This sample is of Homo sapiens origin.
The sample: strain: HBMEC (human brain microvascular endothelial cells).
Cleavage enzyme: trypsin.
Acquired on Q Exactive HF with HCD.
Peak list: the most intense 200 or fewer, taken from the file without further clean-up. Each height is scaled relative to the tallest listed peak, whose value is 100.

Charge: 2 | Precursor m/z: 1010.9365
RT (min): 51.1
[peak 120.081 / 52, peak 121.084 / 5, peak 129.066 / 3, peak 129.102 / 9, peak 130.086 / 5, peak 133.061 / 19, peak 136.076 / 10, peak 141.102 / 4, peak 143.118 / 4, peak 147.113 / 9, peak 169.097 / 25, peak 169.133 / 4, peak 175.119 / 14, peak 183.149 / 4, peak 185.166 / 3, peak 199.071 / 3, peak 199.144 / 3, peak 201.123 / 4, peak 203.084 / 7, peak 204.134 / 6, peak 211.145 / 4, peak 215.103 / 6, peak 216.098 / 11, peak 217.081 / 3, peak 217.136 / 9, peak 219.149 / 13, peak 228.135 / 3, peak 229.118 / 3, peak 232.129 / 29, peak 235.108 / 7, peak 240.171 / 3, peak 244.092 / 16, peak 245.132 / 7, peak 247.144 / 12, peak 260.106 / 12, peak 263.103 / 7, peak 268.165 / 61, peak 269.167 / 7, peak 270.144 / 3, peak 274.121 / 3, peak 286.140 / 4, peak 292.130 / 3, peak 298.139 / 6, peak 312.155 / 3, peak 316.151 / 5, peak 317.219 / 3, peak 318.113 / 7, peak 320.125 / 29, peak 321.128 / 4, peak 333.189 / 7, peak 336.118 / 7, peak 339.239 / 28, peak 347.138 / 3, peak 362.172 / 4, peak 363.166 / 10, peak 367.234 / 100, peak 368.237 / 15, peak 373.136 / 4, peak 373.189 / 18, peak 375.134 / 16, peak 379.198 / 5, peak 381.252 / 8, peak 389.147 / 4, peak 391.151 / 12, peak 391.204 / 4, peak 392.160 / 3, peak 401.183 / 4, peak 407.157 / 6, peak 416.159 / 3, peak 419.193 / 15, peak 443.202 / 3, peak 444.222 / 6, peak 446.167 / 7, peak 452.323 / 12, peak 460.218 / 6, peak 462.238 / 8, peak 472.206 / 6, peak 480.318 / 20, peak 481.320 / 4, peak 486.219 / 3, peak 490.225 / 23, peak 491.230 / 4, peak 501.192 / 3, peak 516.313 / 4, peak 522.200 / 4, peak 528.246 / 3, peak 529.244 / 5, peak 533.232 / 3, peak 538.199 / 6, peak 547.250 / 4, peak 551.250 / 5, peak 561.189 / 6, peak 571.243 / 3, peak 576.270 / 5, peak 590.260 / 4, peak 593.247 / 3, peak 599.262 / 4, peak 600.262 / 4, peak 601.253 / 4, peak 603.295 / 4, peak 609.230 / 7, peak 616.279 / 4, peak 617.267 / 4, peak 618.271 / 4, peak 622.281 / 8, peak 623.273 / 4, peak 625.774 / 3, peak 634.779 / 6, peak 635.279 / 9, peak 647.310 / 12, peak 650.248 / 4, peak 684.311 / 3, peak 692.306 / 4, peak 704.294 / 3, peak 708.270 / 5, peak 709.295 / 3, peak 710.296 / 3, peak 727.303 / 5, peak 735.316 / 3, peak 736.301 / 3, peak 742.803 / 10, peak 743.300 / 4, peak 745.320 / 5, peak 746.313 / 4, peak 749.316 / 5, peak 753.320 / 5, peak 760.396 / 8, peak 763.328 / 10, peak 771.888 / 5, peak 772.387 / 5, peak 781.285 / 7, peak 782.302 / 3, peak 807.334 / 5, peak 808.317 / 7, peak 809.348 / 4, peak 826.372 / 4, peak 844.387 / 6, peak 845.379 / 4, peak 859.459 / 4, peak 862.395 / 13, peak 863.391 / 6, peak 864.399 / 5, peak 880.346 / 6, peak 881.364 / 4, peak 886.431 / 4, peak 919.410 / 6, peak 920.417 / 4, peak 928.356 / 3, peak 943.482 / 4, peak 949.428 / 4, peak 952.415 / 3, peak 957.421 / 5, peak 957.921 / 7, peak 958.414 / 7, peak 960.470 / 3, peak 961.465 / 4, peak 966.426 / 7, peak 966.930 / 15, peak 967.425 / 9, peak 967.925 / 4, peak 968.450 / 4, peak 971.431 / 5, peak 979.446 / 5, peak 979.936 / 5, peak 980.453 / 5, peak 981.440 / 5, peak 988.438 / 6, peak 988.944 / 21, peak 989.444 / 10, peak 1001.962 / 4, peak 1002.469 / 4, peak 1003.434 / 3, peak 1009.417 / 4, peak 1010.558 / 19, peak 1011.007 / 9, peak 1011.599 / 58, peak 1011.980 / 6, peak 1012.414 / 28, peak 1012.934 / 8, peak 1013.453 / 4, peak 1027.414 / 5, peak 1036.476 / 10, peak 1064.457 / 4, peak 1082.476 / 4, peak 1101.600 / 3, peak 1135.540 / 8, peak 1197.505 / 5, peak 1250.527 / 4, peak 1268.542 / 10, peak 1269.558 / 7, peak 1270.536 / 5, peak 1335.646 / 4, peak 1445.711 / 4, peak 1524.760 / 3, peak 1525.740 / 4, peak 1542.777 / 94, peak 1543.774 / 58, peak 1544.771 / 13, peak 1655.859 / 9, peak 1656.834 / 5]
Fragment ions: y1 133.06, y2 232.13, y3 379.20, y5 551.25, y6 622.28, y7 753.32, b2 245.13, b3 373.19, b4 460.22, b5 547.25, b7 763.33, b8 862.40, b9 919.41, b10 1082.48, b11 1197.51, b12 1268.54, y2-17 215.10, y3-17 362.17, y5-18 533.23, y7-18 735.32, y7-17 736.30, y8-17 807.33, b5-18 529.24, b6-18 616.28, b7-18 745.32, b8-18 844.39, b8-17 845.38, b10-18 1064.46, b12-18 1250.53, a2 217.14, AGD internal 244.09, MAG internal 260.11, AMA internal 274.12, EVG internal 286.14, SEV-18 internal 298.14, SEV internal 316.15, DAM internal 318.11, GDF internal 320.13, GYD internal 336.12, MQS internal 347.14, MAGD internal 375.13, DAMA internal 389.15, GYDA internal 407.16, GDFV internal 419.19, imm F 120.08, imm Y 136.08, imm F+i 121.08, GDF internal+i 321.13, b8+i 863.39, b8+2i 864.40, b9+i 920.42
Proposed sequence: IMQSSSEVGYDAMAGDFVN
Match confidence: 99%
Other contenders: none
Mods: none
Theoretical neutral mass: 2019.8554 Da
Intensity explained: 25%
Bonds covered: 15 of 18
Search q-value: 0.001
Organism: Homo sapiens
Observed mass: 2019.858 Da
Specificity: one end was not made by the enzyme